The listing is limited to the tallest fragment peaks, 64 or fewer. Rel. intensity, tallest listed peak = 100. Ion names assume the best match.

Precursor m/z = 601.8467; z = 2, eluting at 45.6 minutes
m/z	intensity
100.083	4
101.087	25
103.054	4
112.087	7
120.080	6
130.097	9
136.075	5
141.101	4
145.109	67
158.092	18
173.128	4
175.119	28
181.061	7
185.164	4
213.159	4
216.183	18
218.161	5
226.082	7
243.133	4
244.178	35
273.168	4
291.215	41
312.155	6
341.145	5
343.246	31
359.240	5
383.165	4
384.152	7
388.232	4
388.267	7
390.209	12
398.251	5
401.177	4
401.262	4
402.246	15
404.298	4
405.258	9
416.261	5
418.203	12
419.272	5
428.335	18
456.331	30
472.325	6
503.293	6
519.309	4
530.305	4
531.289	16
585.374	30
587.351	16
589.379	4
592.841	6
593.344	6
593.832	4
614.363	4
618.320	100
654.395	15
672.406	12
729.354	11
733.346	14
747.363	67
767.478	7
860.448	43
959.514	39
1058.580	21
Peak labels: y1 175.119, y3 418.203, y4 531.289, y5 618.320, y6 747.363, y7 860.448, y8 959.514, b1 244.178, b2 343.246, b3 456.331, b4 585.374, b5 672.406, y1-NH3 158.092, y3-NH3 401.177, y6-H2O 729.354, b5-H2O 654.395, b6-H2O 767.478, a1 216.183, a3 428.335, precursor-H2O^2+ 592.841, internal VI-CO 185.164, internal VI 213.159, internal IE 243.133, immonium R-NH3 112.087, whole tag 145.109, precursor-H2O^2+ M+1 593.344
Sequence: [iTRAQ4plex]-VVIESLQDR
How sure: 99%
Other candidates: none
Elemental formula: C49[13C]3H91N14[15N]O17
Precursor mass error: +0.0 ppm
From protein: Collagen alpha-1(XIV) chain (COL14A1, Q05707)
Protein positions: 950-958

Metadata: The material is from Homo sapiens. Recorded for this sample: material: brain vessel tissue; groups in itraq mix: control and three intracranial aneurysm subgroups (pooled). The peptides come from proteins digested with trypsin. Recorded with HCD fragmentation (instrument: LTQ Orbitrap).